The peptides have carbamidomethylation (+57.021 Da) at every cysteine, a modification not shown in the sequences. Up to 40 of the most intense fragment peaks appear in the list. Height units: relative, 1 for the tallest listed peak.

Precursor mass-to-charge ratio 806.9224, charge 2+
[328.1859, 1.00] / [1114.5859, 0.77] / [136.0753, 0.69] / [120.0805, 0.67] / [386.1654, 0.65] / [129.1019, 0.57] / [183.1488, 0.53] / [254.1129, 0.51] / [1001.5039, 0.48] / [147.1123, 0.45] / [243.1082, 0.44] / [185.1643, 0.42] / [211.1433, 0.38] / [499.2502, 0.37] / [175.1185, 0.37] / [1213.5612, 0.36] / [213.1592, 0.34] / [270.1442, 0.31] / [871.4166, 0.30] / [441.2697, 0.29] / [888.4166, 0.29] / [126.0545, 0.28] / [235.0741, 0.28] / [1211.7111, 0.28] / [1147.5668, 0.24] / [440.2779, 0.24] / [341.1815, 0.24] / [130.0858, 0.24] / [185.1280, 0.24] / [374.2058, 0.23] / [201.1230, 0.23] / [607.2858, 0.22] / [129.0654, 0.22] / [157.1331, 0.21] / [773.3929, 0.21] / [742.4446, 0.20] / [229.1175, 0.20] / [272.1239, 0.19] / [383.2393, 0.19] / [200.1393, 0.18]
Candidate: (+42.01)-TQNILLDNEFHVK
Confidence: good
Modifications: acetylation on the N-terminus
Formula: C72H113N19O23
Theoretical neutral mass: 1611.8257 Da
Precursor error: +2.8 ppm
Explained intensity: 41%
Bond coverage: 8 of 12
Protein's organism: Homo sapiens
Residues whose order the peaks leave open: T1-Q2, N8-F10, H11-V12
Identified fragments: 120.0805 is Imm-F | 129.1019 is y1-H2O | 130.0858 is y1-NH3 | 147.1123 is y1 | 254.1129 is b2-H2O | 272.1239 is b2 | 383.2393 is y3 | 386.1654 is b3 | 499.2502 is b4 | 773.3929 is y6 | 888.4166 is y7 | 1001.5039 is y8 | 1114.5859 is y9 | 1213.5612 is b10-NH3

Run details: The sample is from Homo sapiens. Cleaved with trypsin. For these measurements the instrument was Q Exactive HF and fragmentation was done by HCD.